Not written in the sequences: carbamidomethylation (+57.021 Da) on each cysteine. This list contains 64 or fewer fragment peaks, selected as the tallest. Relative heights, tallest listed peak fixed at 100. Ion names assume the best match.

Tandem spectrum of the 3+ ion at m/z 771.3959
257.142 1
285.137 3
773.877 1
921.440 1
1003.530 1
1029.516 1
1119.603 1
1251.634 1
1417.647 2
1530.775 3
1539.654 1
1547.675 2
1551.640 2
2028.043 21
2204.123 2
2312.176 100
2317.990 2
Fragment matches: 1029.516 y9+ | 2028.043 y18+ | 285.137 b2+ +HF | 1003.530 b18++ | 257.142 a2+ | 2312.176 precursor+
What it could be: {"HFPLTSTLK(hib)GDLNIHSASCK": 0.35}
Neutral mass: 2311.166 Da

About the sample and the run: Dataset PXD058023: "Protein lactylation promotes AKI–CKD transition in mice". The biological source of the sample is Mus musculus. Conditions of this sample: material: kidney. The proteins underwent trypsin digestion. The peptides were measured on timsTOF Pro. These are deconvoluted peaks, so an ion of higher charge, the precursor included, can appear at its 1+ m/z.